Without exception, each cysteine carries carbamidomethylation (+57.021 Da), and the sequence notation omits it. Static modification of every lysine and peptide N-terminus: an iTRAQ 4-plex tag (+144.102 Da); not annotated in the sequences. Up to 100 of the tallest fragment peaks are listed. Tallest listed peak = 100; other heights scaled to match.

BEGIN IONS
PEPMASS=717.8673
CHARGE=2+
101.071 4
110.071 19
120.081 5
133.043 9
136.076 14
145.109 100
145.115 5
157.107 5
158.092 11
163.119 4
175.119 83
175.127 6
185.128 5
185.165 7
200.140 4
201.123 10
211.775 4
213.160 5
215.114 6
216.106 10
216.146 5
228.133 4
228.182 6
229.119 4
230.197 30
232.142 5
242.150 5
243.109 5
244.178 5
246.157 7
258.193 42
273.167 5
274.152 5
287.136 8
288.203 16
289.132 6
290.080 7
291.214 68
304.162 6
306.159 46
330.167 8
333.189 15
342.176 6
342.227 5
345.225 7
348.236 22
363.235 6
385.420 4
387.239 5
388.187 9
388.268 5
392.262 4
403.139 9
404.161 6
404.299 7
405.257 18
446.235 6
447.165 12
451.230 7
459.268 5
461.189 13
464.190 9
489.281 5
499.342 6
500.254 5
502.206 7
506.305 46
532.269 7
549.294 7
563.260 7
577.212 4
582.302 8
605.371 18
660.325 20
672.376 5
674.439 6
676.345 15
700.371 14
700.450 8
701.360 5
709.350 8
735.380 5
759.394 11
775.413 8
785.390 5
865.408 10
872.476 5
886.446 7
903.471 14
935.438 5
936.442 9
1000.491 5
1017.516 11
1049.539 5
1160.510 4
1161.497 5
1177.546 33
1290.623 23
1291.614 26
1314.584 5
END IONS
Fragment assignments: y1 175.119, y2 304.162, y3 464.190, y4 563.260, y5 676.345, y6 775.413, y7 903.471, y8 1017.516, y9 1177.546, b1 258.193, b3 532.269, b4 660.325, b5 759.394, b6 872.476, y1-H2O 157.107, y1-NH3 158.092, y2-NH3 287.136, y3-NH3 447.165, y7-NH3 886.446, y8-NH3 1000.491, y8-H2O^2+ 500.254, y9-NH3 1160.510, a1 230.197, p-NH3^2+ 709.350, internal NQV 342.176, internal CNQ 403.139, internal CNQV 502.206, immonium Q 101.071, immonium C(cam) 133.043, cleaved tag 145.109
Hits:
#1 ICNQVLVCER (0.99)
Modified residues: only the fixed ones; Formula: C56[13C]3H103N18[15N]O18S2; Calculated mass: 1433.7241 Da; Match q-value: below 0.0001; Source protein: Succinate--CoA ligase [ADP-forming] subunit beta, mitochondrial (Sucla2, Q9Z2I9); Protein's organism: Mus musculus; Precursor neutral mass: 1433.720 Da; Residues whose order the peaks leave open: none

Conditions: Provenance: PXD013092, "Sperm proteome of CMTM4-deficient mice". Sample species: Mus musculus. The sample: material: sperm; itraq mix: Cmtm4 knockout and wild type. The proteins underwent trypsin digestion. Instrument used: Q Exactive.